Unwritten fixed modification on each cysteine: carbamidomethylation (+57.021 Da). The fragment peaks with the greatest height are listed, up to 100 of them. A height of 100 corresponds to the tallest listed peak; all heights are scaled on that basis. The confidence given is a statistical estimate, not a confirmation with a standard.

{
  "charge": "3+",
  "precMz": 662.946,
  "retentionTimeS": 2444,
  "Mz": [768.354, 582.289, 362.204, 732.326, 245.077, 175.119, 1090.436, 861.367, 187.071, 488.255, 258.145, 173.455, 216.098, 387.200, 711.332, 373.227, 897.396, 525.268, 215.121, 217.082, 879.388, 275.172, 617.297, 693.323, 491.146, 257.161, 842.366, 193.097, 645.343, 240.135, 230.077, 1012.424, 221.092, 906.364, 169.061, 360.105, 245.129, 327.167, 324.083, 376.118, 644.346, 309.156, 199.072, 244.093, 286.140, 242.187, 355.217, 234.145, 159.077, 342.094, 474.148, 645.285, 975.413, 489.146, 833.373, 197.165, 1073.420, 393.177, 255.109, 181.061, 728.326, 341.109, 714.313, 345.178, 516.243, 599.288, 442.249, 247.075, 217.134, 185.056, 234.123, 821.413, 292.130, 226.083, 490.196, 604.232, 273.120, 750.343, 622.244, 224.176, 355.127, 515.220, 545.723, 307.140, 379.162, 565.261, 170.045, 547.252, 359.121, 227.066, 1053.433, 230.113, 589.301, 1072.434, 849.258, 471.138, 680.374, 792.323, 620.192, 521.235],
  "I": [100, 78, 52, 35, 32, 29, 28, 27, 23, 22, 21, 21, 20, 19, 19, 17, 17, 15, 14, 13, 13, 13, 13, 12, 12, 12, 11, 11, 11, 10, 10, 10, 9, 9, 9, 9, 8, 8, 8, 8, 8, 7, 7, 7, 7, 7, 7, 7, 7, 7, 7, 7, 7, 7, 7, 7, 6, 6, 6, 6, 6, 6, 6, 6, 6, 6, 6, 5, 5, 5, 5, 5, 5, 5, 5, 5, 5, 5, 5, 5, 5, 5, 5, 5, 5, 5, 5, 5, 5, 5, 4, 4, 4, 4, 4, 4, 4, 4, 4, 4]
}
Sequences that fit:
1. KIMDEDENDEGEGYSQK	near certain, 99%
PTMs: none; Chemical formula: C80H123N21O36S; Theoretical neutral mass: 1985.8160 Da; Cleavages seen: 14 of 16; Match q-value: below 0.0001; Precursor neutral mass: 1985.816 Da
Peak identities:
159.077  int EG-CO
169.061  int EG-H2O
187.071  int EG
193.097  int GY-CO
216.098  int SQ
217.082  int DE-CO
221.092  int GY
224.176  b2-H2O
226.083  int EN-H2O
227.066  int DE-H2O
230.077  int ND
242.187  b2
244.093  int EN
245.077  int DE
247.075  int MD
257.161  y2-H2O
258.145  y2-NH3
275.172  y2
309.156  b5 2+
341.109  int DEN-H2O
342.094  int DED-H2O
345.178  y3-NH3
355.217  b3-H2O
359.121  int DEN
360.105  int DED
362.204  y3
373.227  b3
376.118  int MDE
379.162  int YSQ
474.148  int DEND
488.255  b4
489.146  int DEDE
491.146  int MDED
525.268  y4
545.723  b9 2+
565.261  y5-NH3
582.289  y5
589.301  a5
599.288  b5-H2O
617.297  b5
693.323  y6-H2O
711.332  y6
714.313  b6-H2O
732.326  b6
750.343  y7-H2O
768.354  y7
833.373  a7
861.367  b7
879.388  y8-H2O
897.396  y8
975.413  b8
1012.424  y9
1072.434  b9-H2O
1073.420  b9-NH3
1090.436  b9

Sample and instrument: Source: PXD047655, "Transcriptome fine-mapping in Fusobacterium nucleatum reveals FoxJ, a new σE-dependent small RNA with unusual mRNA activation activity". Organism of origin: Fusobacterium nucleatum subsp. nucleatum ATCC 23726. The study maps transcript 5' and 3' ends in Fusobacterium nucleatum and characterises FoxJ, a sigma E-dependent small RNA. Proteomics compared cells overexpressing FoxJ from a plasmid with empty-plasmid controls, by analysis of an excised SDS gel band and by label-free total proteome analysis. The sample: strain: ATCC 23726; material: cells; genome: NZ_CP028109.1. Cleaved with trypsin. Fragmentation by HCD; spectra measured on Orbitrap Fusion.